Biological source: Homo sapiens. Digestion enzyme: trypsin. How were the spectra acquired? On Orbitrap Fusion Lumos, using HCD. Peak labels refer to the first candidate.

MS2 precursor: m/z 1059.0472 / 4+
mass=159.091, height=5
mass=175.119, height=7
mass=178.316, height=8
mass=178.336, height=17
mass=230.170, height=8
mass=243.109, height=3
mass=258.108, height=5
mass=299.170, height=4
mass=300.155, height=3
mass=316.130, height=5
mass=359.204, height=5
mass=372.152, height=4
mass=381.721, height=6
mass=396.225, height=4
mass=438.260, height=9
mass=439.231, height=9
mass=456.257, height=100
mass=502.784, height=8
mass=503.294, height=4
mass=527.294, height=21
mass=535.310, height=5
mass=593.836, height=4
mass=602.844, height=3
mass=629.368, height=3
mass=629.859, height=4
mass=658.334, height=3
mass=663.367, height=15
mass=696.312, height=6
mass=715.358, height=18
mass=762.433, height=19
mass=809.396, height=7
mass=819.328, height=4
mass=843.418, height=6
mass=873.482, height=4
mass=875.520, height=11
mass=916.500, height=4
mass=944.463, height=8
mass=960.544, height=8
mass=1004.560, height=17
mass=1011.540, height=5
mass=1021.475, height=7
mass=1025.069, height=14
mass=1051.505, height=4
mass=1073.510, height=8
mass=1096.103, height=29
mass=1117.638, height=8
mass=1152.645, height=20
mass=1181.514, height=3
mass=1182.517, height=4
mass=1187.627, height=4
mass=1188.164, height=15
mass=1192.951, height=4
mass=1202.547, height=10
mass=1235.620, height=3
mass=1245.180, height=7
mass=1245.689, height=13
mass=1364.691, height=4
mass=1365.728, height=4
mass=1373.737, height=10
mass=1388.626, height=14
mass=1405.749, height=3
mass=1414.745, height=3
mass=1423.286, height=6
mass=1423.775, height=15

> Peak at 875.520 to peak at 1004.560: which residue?
With a residue mass of 129.043, glutamate (E) matches the gap of 129.040.

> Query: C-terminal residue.
It is arginine (R).

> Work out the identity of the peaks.
159.09 = imm W; 175.12 = y1; 230.17 = intact tag; 243.11 = int(NQ); 258.11 = int(QE); 299.17 = int(AQV); 316.13 = int(WE); 359.20 = y3; 372.15 = int(NQE); 439.23 = y4-17; 456.26 = y4; 527.29 = y5; 535.31 = b3; 658.33 = y6; 663.37 = b4; 715.36 = y7; 762.43 = b5; 843.42 = y8; 875.52 = b6; 944.46 = y9; 960.54 = b14(2+); 1004.56 = b7; 1025.07 = b15(2+); 1073.51 = y10; 1096.10 = b17(2+); 1117.64 = b8; 1152.65 = b18(2+); 1188.16 = b19(2+); 1202.55 = y11; 1245.18 = b20(2+); 1245.69 = b20(2+) iso1; 1373.74 = b22(2+); 1388.63 = y12; 1414.75 = b23-17(2+)

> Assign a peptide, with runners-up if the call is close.
(tmt)-SFAQVLELSAEASK(tmt)EAALANQEVWEETQGMAPPSR (prob. 99%)

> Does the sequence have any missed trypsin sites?
Missed cleavages: 1; C-terminal to K14.

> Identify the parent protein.
HAUS augmin-like complex subunit 8 (HAUS8, Q9BT25), residues 311 to 345.

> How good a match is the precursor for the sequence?
Error +3.1 ppm vs. calculated m/z 1059.0439.